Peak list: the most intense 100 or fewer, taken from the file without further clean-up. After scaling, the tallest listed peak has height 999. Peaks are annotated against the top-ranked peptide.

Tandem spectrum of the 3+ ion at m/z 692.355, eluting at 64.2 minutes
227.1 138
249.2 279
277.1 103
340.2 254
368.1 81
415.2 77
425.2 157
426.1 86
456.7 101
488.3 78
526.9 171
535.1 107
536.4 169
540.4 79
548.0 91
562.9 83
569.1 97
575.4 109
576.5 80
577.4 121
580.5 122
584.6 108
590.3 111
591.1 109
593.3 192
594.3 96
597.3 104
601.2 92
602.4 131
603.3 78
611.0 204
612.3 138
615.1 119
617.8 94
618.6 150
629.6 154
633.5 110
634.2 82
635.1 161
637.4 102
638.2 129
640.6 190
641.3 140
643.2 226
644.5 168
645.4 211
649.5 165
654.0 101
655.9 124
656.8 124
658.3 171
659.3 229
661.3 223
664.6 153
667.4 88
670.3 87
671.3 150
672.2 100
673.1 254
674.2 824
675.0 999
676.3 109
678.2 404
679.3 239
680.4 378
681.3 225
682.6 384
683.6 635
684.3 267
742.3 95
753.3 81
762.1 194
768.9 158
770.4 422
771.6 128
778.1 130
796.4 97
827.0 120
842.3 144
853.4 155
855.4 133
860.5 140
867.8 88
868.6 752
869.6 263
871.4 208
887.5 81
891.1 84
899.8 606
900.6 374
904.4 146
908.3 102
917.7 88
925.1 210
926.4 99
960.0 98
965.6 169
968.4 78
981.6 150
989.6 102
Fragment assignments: -
Candidate: no peptide assigned
Measured neutral mass: 2074.043 Da

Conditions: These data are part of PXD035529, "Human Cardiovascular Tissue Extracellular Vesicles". Sample conditions: organism: Homo sapiens; material: carotid artery tissue extracellular vesicles. Digested with trypsin. The peptide ions were fragmented by CID; the mass spectrometer was Orbitrap Fusion Lumos. Low-resolution MS/MS; allow 0.5 m/z on fragment masses.